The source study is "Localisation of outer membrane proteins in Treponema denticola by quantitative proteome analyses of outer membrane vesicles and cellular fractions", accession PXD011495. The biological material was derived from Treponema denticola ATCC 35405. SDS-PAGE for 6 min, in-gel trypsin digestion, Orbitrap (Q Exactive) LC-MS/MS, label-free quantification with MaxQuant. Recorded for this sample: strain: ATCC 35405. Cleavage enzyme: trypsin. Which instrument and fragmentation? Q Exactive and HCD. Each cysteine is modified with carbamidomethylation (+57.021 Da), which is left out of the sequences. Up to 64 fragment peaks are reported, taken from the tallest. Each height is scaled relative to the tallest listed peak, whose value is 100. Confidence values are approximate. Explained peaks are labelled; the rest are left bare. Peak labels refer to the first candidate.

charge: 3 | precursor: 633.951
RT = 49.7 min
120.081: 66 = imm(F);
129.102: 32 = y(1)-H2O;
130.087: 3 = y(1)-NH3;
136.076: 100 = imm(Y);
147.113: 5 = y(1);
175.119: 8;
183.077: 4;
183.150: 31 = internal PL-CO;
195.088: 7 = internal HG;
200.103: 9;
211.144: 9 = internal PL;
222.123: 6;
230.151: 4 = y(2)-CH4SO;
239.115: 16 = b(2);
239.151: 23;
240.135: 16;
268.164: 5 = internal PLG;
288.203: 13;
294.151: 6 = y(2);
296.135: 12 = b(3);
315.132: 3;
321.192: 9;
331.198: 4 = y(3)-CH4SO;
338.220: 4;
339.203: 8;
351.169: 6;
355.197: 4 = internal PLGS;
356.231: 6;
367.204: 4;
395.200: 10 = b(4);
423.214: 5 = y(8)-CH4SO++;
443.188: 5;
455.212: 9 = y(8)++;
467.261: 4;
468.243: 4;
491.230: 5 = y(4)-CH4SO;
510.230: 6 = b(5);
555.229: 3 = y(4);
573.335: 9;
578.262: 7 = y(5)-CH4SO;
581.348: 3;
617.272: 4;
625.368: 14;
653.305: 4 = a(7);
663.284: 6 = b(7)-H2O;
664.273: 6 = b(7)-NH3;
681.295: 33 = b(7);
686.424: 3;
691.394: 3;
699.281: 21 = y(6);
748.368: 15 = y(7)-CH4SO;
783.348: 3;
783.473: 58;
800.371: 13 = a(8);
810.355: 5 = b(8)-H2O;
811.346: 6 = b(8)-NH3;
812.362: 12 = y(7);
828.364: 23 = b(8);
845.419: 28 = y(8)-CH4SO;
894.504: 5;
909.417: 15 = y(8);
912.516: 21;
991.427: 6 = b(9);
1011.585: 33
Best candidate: THGVDNGFYPLGSCTM(+15.99)K, confident
Modifications: oxidation on M16 | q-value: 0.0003 | Organism: Treponema denticola | Precursor neutral mass: 1898.831 Da
Another precursor seems to contribute: QKVEPLGVELR, 2+, precursor 634.37. Ions: y(1) 175.119, y(2) 288.203, b(3) 356.231, y(5) 573.335, y(6) 686.424, y(7) 783.473, y(8) 912.516, y(9) 1011.585